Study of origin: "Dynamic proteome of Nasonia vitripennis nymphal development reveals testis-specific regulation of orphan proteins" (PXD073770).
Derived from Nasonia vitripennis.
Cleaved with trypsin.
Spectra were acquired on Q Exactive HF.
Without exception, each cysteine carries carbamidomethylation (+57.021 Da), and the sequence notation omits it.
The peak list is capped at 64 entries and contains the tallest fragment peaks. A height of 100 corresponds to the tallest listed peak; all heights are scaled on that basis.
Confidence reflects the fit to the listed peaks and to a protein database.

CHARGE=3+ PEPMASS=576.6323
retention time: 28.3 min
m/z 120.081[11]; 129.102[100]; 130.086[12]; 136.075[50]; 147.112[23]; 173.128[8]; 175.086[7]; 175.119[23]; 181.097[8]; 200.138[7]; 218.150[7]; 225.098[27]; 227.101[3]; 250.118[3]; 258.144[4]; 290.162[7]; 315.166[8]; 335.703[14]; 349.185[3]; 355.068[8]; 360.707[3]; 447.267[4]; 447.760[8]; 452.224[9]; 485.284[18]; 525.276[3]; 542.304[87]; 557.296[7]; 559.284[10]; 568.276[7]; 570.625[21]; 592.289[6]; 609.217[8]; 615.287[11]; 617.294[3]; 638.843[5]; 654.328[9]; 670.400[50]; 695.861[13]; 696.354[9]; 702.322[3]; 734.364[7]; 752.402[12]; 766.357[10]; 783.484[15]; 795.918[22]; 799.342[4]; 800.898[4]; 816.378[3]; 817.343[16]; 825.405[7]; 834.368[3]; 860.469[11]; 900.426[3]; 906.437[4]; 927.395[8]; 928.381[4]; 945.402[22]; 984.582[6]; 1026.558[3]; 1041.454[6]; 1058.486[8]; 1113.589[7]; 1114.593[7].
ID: HSINYSDQIKGPVNR [99%]
Elemental formula: C74H118N24O24
Error: -0.0 ppm
Intensity explained: 60%
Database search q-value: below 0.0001
Source protein: DNA replication licensing factor MCM7 (100122006, A0A7M7G6Y0)
Protein's organism: Nasonia vitripennis
Observed mass: 1726.875 Da
Peak assignments:
ion	m/z
imm(Y)	136.075
y1+	175.119
b2+	225.098
int. SIN	315.166
y6++	335.703
y8-NH3++	447.760
b4+	452.224
y4+	485.284
y5-NH3+	525.276
y5+	542.304
y10++	557.296
p-H2O+++	570.625
b5+	615.287
y11++	638.843
y6+	670.400
y12++	695.861
b6+	702.322
y13++	752.402
y7+	783.484
y14++	795.918
b7-H2O+	799.342
b7+	817.343
b8-H2O+	927.395
b8-NH3+	928.381
b8+	945.402
y9+	1026.558
b9-NH3+	1041.454
b9+	1058.486
y10+	1113.589
y10+ isotope	1114.593